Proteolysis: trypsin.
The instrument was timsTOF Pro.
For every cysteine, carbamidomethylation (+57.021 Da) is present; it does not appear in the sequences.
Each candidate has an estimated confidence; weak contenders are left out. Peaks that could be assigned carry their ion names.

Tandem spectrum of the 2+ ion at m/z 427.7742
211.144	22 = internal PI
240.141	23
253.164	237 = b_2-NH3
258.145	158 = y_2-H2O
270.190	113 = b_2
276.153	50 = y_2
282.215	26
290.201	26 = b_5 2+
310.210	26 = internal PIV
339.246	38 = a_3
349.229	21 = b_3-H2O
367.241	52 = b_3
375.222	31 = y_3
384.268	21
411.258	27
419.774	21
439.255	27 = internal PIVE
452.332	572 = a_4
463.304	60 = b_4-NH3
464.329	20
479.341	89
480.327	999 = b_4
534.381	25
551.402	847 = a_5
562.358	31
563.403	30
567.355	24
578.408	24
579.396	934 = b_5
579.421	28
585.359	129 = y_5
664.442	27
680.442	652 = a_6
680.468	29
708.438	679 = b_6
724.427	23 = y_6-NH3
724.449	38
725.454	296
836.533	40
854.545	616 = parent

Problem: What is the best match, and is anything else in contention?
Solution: LRPIVEK
Certainty: secure, 98%

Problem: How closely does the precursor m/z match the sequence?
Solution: Calculated m/z: 427.7765; error: -5.5 ppm.